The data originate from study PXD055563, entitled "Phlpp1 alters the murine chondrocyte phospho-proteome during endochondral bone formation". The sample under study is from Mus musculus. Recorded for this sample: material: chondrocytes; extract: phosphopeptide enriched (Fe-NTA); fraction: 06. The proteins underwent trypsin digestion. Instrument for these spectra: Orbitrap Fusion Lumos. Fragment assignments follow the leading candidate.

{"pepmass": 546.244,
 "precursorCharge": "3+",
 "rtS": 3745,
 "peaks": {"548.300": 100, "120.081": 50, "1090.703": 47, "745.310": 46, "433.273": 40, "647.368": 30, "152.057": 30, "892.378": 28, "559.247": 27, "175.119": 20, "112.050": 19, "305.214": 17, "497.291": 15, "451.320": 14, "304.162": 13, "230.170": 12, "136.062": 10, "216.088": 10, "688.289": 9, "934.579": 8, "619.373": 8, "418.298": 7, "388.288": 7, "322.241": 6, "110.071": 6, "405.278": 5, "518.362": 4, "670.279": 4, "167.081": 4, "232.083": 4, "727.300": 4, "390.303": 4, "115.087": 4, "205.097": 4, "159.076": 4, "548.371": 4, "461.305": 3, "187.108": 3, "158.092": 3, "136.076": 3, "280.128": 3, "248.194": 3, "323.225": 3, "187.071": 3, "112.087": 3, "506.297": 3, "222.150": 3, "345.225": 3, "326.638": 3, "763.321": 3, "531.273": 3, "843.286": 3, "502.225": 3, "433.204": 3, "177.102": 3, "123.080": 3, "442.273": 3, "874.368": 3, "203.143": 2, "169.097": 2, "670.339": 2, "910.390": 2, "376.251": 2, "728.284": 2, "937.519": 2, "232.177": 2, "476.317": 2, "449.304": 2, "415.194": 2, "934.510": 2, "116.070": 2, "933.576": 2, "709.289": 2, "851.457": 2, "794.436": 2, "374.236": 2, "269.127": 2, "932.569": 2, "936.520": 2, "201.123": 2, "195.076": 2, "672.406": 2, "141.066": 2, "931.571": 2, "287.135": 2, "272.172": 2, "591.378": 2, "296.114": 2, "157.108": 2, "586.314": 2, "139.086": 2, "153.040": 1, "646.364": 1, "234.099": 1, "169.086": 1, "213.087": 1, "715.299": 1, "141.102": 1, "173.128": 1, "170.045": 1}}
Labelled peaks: 175.119 is y1+ +R, 304.162 is y2+ +E, 433.204 is y3+ +E, 843.286 is y7+, 433.273 is b1+ +[TMTpro]-Q, 548.300 is b2+ +D, 647.368 is b3+ +V, 794.436 is b4+ +F, 851.457 is b5+ +G, 157.108 is y1-H2O+, 158.092 is y1-NH3+, 287.135 is y2-NH3+, 415.194 is y3-H2O+, 502.225 is y4-H3PO4+, 559.247 is y5-H3PO4+, 280.128 is y5-H3PO4++, 688.289 is y6-H3PO4+, 745.310 is y7-H3PO4+, 892.378 is y8-H3PO4+, 531.273 is b2-NH3+, 405.278 is a1+, 619.373 is a3+, 159.076 is int GE-CO, 177.102 is int FG-CO, 187.071 is int GE, 205.097 is int FG, 112.087 is immonium R-NH3, 120.081 is immonium F, 305.214 is intact tag
Putative peptide: [TMTpro]-QDVFGEGS[Phospho]EER, 99%
Theoretical neutral mass: 1635.7102 Da
Protein match: Solute carrier family 38 member 10 (Slc38a10, Q5I012)
Species: Mus musculus
Residues whose order the peaks leave open: E6-S8